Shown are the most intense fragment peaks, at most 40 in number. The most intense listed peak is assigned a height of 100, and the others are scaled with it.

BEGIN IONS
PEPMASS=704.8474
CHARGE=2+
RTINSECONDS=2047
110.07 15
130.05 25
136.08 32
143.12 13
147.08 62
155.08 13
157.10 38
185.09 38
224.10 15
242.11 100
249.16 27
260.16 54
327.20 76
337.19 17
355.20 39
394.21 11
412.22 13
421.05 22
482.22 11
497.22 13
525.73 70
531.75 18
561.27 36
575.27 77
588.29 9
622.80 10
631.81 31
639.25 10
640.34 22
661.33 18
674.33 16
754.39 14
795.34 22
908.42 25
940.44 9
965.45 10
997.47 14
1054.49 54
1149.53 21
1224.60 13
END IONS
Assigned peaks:
y_1 +Q: 147.08
y_2 +I: 260.16
y_6: 640.34
y_8 +GG: 754.39
y_10 +GE: 940.44
y_11 +G: 997.47
y_12 +G: 1054.49
y_14 +GL: 1224.60
y_15 2+ +P: 661.33
b_2 +SP: 185.09
b_3 +G: 242.11
b_4 +L: 355.20
b_5 +G: 412.22
b_12 2+: 497.22
b_13 2+ +G: 525.73
b_14 +V: 1149.53
b_14 2+: 575.27
b_15 2+ +I: 631.81
y_1-NH3: 130.05
b_3-H2O: 224.10
b_4-H2O: 337.19
b_5-H2O: 394.21
b_15-H2O 2+: 622.80
a_2: 157.10
a_4: 327.20
int. PG: 155.08
imm H: 110.07
Candidate peptides:
#1 SPGLGGGEGGSHGVIQ (99%)
Mass error: +4.3 ppm
Protein: Zinc finger protein 281 (ZNF281, Q9Y2X9)
Organism: Homo sapiens
Measured neutral mass: 1407.680 Da
Residues the ladder does not order: G7-E8, S11-H12

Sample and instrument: Derived from Homo sapiens. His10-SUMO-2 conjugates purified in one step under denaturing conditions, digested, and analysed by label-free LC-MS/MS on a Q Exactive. The fragmentation method was HCD.